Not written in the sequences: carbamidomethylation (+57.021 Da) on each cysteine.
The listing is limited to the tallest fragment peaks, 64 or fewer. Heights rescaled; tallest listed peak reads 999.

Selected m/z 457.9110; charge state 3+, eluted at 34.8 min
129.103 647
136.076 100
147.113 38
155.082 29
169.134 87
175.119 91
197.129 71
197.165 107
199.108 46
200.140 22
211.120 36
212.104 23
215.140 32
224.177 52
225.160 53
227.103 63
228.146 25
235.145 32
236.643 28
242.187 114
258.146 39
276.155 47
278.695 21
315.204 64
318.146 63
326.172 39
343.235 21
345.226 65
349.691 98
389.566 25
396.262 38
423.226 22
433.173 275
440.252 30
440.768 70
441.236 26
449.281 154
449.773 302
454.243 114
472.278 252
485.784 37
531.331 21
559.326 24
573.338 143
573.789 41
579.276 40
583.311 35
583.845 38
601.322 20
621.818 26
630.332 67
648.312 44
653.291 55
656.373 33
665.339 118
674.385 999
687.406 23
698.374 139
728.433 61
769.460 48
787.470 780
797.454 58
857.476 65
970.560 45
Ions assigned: y1-18 = 129.103, imm Y = 136.076, y1 = 147.113, b2-18 = 224.177, b2-17 = 225.160, y4^2 = 236.643, b2 = 242.187, y2-18 = 258.146, y2 = 276.155, y6^2 = 349.691, b4 = 396.262, y4 = 472.278, a5 = 531.331, b5 = 559.326, y5-18 = 583.311, y5 = 601.322, y6 = 698.374
Candidates, best first:
- KIPGYDPEPVEK | secure, 99%
Mods: none | Chemical formula: C63H98N14O20 | Calculated mass: 1370.7082 Da | Precursor mass error: +2.2 ppm | Intensity explained: 27% | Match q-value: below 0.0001 | Measured neutral mass: 1370.711 Da | Residues the ladder does not order: K1-I2, P3-G4, P9-V10
Another precursor seems to contribute: ARPEPNPVIEGDLKPAK, 4+, precursor 458.51. Ions: b2 = 228.146, y3 = 315.204, b4 = 454.243, b6 = 665.339, y7 = 728.433, y8 = 857.476, y9 = 970.560

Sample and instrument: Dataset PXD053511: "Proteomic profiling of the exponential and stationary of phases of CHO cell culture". The material is from Cricetulus griseus. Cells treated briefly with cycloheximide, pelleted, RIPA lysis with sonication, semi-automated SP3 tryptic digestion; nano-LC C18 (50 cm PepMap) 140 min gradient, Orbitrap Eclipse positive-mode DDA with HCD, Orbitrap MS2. Conditions of this sample: strain: CHO-K1GS (non-antibody producing); material: cell pellet; medium: CD FortiCHO with 4 mM L-glutamine; treatment: cycloheximide before harvest; dose: 100 µg/ml for 5 min; time: 96 h (exponential phase). Digestion was done with trypsin. MS/MS on Orbitrap Eclipse, fragmentation by HCD.